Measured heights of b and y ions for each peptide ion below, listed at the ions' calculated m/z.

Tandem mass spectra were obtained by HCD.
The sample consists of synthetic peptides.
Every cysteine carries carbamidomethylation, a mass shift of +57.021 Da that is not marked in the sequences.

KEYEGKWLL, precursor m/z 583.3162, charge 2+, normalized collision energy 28
132.102, 9.00 = y(1)
245.186, 34.01 = y(2)
258.145, 10.00 = b(2)
421.208, 9.00 = b(3)
431.265, 7.00 = y(3)
461.227, 29.00 = b(7)(2+)
517.769, 100.00 = b(8)(2+)
550.251, 16.00 = b(4)
559.360, 3.00 = y(4)
607.272, 10.00 = b(5)
616.382, 18.01 = y(5)
735.367, 43.99 = b(6)
745.424, 9.00 = y(6)
908.488, 39.99 = y(7)
921.446, 28.00 = b(7)
1034.531, 9.00 = b(8)
1037.530, 30.00 = y(8)

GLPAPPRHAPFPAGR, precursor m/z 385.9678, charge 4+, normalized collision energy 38
171.113, 27.00 = b(2)
175.119, 98.00 = y(1)
200.619, 11.00 = y(4)(2+)
232.140, 20.00 = y(2)
268.166, 2.00 = b(3)
303.178, 33.01 = y(3)
322.679, 2.00 = y(6)(2+)
400.230, 100.00 = y(4)
449.256, 18.01 = b(9)(2+)
504.778, 8.00 = y(9)(2+)
547.299, 10.00 = y(5)
553.304, 24.00 = y(10)(2+)
601.831, 33.01 = y(11)(2+)
637.349, 21.00 = y(12)(2+)
644.352, 42.99 = y(6)
715.389, 22.00 = y(7)
852.448, 21.00 = y(8)

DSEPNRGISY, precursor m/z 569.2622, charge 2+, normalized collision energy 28
182.081, 34.01 = y(1)
203.066, 10.00 = b(2)
269.113, 47.00 = y(2)
332.109, 4.00 = b(3)
403.711, 36.01 = y(7)(2+)
435.209, 2.00 = b(8)(2+)
478.725, 3.00 = b(9)(2+)
595.320, 1.00 = y(5)
699.306, 3.00 = b(6)
709.363, 4.00 = y(6)
756.327, 5.00 = b(7)
806.416, 100.00 = y(7)
869.411, 41.99 = b(8)
935.458, 9.00 = y(8)
956.443, 18.99 = b(9)

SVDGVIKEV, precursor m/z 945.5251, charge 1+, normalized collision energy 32
187.108, 23.00 = b(2)
247.129, 3.00 = y(2)
302.135, 16.00 = b(3)
359.156, 79.00 = b(4)
375.224, 100.00 = y(3)
458.225, 81.98 = b(5)
488.308, 46.00 = y(4)
571.309, 18.99 = b(6)
587.376, 3.00 = y(5)
644.398, 17.00 = y(6)
699.404, 8.00 = b(7)
759.425, 10.00 = y(7)
828.446, 73.00 = b(8)

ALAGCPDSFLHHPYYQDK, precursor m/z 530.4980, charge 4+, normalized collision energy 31
147.113, 10.00 = y(1)
185.128, 36.01 = b(2)
256.166, 3.00 = b(3)
262.140, 6.00 = y(2)
313.187, 1.00 = b(4)
390.198, 4.00 = y(3)
407.193, 7.00 = y(6)(2+)
475.722, 5.00 = y(7)(2+)
544.251, 6.00 = y(8)(2+)
549.591, 18.99 = y(13)(3+)
553.262, 8.00 = y(4)
600.793, 2.00 = y(9)(2+)
602.935, 12.00 = y(14)(3+)
645.621, 1.00 = y(16)(3+)
674.328, 5.00 = y(10)(2+)
717.844, 18.99 = y(11)(2+)
775.357, 9.00 = y(12)(2+)
813.378, 32.01 = y(6)
823.884, 100.00 = y(13)(2+)
903.899, 3.00 = y(14)(2+)
932.410, 7.00 = y(15)(2+)
950.437, 10.00 = y(7)
1087.496, 6.00 = y(8)
1200.580, 2.00 = y(9)
1646.760, 2.00 = y(13)